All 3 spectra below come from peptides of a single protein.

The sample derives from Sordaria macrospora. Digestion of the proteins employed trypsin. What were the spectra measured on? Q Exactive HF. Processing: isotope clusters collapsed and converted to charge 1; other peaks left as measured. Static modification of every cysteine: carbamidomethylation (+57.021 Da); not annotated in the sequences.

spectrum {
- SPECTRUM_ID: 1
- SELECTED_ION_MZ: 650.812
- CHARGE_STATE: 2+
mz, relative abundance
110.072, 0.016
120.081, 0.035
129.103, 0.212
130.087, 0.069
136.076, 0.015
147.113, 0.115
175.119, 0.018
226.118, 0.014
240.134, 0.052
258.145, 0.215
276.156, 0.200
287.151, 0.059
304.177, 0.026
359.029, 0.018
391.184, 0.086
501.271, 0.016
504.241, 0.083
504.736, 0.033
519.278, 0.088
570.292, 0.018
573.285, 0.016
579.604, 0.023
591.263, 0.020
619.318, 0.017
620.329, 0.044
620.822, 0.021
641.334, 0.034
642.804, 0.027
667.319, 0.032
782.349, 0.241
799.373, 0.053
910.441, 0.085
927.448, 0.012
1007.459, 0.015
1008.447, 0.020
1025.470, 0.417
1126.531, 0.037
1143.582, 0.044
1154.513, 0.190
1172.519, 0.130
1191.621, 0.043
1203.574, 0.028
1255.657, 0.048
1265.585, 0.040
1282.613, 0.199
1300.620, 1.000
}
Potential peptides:
- FRAEYDKDEK - 99%
Fragment annotation: y1 (147.113); y2 (276.156); y3 (391.184); y4 (519.278); b2 (304.177); b5 (667.319); b6 (782.349); b7 (910.441); b8 (1025.470); b9 (1154.513); y1-H2O (129.103); y1-NH3 (130.087); y2-H2O (258.145); y4-H2O (501.271); b2-NH3 (287.151); b8-H2O (1007.459); b8-NH3 (1008.447); prec (1300.620); imm. F (120.081); imm. Y (136.076)

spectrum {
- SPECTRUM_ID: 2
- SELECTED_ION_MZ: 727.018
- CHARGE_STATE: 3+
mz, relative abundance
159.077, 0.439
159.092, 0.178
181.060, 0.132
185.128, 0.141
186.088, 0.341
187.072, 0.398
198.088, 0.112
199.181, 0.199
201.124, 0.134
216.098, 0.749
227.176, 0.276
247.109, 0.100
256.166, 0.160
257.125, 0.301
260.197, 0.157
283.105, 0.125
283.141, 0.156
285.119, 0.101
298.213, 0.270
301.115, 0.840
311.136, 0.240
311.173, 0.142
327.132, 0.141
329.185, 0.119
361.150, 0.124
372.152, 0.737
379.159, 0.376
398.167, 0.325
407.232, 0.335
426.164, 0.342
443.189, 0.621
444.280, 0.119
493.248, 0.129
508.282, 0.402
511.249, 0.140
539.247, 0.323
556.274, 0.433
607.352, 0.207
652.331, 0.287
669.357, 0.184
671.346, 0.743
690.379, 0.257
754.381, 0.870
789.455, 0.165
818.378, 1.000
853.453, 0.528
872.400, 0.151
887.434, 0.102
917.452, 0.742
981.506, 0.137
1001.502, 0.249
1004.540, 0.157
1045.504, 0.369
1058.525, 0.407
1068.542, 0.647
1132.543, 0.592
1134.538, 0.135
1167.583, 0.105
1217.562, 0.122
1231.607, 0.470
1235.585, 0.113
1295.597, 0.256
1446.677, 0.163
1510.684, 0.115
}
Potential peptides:
- DANAALLSQYSQVM[+15.9949]YTM[+15.9949]LK - 99%
Fragment annotation: y2 (260.197); y3 (407.232); y4 (508.282); y5 (671.346); y6 (818.378); y7 (917.452); y8 (1045.504); y9 (1132.543); y10 (1295.597); y12 (1510.684); b2 (187.072); b3 (301.115); b4 (372.152); b5 (443.189); b6 (556.274); b7 (669.357); b11 (1134.538); y4-CH4SO (444.280); y6-CH4SO (754.381); y7-CH4SO (853.453); y8-CH4SO (981.506); y9-CH4SO (1068.542); y10-CH4SO (1231.607); b3-H2O (283.105); b5-NH3 (426.164); b6-NH3 (539.247); b7-NH3 (652.331); a2 (159.077); int(AL) (185.128); int(AN) (186.088); int(SQ-H2O) (198.088); int(LL-CO) (199.181); int(LS) (201.124); int(SQ) (216.098); int(LL) (227.176); int(VM[+15.9949]) (247.109); int(AAL) (256.166); int(ANA) (257.125); int(ALL) (298.213); int(LSQ-H2O) (311.173); int(LSQ) (329.185); int(SQY-H2O) (361.150); int(SQY) (379.159)

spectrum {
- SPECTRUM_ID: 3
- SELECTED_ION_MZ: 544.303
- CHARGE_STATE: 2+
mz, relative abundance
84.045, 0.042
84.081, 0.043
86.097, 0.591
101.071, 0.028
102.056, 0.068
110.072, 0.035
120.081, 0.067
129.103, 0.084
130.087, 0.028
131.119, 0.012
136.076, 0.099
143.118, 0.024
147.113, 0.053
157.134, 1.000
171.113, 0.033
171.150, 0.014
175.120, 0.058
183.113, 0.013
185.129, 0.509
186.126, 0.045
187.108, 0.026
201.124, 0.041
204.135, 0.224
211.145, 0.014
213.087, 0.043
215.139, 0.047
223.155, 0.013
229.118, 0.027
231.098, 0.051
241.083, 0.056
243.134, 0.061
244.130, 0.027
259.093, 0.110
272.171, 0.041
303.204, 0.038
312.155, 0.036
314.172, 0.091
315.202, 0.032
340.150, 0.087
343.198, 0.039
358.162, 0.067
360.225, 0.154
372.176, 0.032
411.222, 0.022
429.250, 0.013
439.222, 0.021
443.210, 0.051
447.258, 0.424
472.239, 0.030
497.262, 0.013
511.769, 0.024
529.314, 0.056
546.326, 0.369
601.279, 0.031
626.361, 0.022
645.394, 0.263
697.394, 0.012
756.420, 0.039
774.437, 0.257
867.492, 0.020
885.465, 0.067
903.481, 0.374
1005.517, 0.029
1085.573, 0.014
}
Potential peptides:
- ALEEVVSGVGK - 99%
Fragment annotation: y1 (147.113); y2 (204.135); y3 (303.204); y4 (360.225); y5 (447.258); y6 (546.326); y7 (645.394); y8 (774.437); y9 (903.481); b2 (185.129); b3 (314.172); b4 (443.210); y1-H2O (129.103); y1-NH3 (130.087); y2-H2O (186.126); y2-NH3 (187.108); y4-NH3 (343.198); y5-H2O (429.250); y8-H2O (756.420); y9-H2O (885.465); a2 (157.134); int(EV-CO) (201.124); int(LE-CO) (215.139); int(EV) (229.118); int(EE-CO) (231.098); int(EE-H2O) (241.083); int(LE) (243.134); int(VSG) (244.130); int(EE) (259.093); int(EEV-H2O) (340.150); int(EEV) (358.162); int(LEE) (372.176); imm. E-H2O (84.045); imm. K-NH3 (84.081); imm. L/I (86.097); imm. E (102.056)

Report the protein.
Uncharacterized protein (SMACR_05559, A0A8S8ZTV1).

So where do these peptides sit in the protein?
ALEEVVSGVGK (46-56), DANAALLSQYSQVMYTMLK (105-123), FRAEYDKDEK (178-187).

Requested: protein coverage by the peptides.
13% (40 of 298 residues).